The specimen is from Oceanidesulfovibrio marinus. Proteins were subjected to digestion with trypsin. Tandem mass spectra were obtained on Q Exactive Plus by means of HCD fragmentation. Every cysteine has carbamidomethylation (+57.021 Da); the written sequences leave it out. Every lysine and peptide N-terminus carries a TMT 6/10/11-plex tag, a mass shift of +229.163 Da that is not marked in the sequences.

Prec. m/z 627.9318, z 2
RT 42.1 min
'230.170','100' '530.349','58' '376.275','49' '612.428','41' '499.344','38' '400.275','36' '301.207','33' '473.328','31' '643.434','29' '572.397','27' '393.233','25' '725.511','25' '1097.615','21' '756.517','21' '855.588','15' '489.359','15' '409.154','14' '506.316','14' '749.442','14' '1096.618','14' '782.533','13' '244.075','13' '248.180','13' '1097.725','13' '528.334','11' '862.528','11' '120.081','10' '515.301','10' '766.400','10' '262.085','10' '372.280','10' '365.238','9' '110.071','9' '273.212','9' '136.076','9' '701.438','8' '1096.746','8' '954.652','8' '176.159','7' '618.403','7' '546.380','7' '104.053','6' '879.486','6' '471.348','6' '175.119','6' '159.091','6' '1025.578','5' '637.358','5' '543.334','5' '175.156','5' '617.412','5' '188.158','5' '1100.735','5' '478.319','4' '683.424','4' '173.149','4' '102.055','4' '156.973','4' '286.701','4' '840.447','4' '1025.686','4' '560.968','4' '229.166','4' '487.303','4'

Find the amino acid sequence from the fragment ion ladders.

Precursor: m/z 627.9318; charge: 2+; neutral mass: 1253.849 Da.

In the y series, reading runs from the C-terminus and begins at water plus a proton (19.018):
y1 376.275: +357.257 = K(+229.16)
y2 473.328: +97.053 = P
y3 530.349: +57.021 = G
y4 643.434: +113.085 = L/I
y5 756.517: +113.083 = L/I
y6 855.588: +99.071 = V
y7 954.652: +99.064 = V
The whole peptide (MH+) lies 300.20 above the last y ion, matching A with the terminal +229.16

b series (read from the N-terminus; start 1.007, a proton):
b1 301.207: +300.200 = A with the terminal +229.16
b2 400.275: +99.068 = V
b3 499.344: +99.069 = V
b4 612.428: +113.084 = L/I
b5 725.511: +113.083 = L/I
b6 782.533: +57.022 = G
MH+ - H2O - last b ion: 454.31 = a gap that fits K(+229.16) + P (order open)

Spectrum assigned to AVVLLGPK (calc. 1253.848 Da). These steps cannot tell L from I.

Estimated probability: 0.99
Fragment matches: intact tag = 230.17, y3 = 530.35, y1 = 376.28, b4 = 612.43, b3 = 499.34, b2 = 400.28, b1 = 301.21, y2 = 473.33, y4 = 643.43, b5 = 725.51, y5 = 756.52, y6 = 855.59, b6 = 782.53, a2 = 372.28, a1 = 273.21, y7 = 954.65, a3 = 471.35